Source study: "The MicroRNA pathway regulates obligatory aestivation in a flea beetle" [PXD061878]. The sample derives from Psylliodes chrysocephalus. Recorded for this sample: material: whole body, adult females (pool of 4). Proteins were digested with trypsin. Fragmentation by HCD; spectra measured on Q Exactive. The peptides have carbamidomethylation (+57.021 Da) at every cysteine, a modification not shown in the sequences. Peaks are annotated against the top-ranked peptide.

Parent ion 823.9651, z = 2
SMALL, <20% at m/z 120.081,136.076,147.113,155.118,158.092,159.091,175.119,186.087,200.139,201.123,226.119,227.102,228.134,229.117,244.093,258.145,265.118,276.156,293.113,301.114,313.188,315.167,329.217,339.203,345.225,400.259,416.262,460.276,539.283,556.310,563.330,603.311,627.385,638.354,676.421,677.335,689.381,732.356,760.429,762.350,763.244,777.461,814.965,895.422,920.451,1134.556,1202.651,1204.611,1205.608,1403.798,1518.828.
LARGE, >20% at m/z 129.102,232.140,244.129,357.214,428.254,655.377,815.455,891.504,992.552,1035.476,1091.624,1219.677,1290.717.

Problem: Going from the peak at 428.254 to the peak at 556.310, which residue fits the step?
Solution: Subtraction gives 128.056, which matches the residue mass of glutamine (Q) (128.059).

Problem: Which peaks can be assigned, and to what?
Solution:
175.119 → y1 +R
232.140 → y2 +G
345.225 → y3 +L
416.262 → y4 +A
563.330 → y5 +F
676.421 → y6 +L
777.461 → y7 +T
891.504 → y8 +N
992.552 → y9 +T
1091.624 → y10 +V
1219.677 → y11 +Q
1290.717 → y12 +A
1403.798 → y13 +I
1518.828 → y14 +D
244.129 → b2 +KD
357.214 → b3 +I
428.254 → b4 +A
556.310 → b5 +Q
655.377 → b6 +V
158.092 → y1-NH3
760.429 → y7-NH3
1202.651 → y11-NH3
226.119 → b2-H2O
227.102 → b2-NH3
339.203 → b3-H2O
539.283 → b5-NH3
638.354 → b6-NH3
329.217 → a3
627.385 → a6
814.965 → p-H2O^2+
815.455 → p-NH3^2+
200.139 → internal QV-CO
201.123 → internal VT
228.134 → internal QV
229.117 → internal DI
313.188 → internal IAQ
315.167 → internal VTN
120.081 → immonium F

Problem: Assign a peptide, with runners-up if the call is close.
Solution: KDIAQVTNTLFALGR (0.99)

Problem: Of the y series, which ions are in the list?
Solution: y1, y2, y3, y4, y5, y6, y7, y8, y9, y10, y11, y12, y13 and y14.

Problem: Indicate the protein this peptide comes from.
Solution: Calponin-homology (CH) domain-containing protein (PSYICH_LOCUS7591, A0A9P0CUG5), residues 106 to 120.

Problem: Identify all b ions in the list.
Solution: b2, b3, b4, b5 and b6.

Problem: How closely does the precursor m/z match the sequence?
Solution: The calculated m/z comes out at 823.9649, for an error of +0.3 ppm.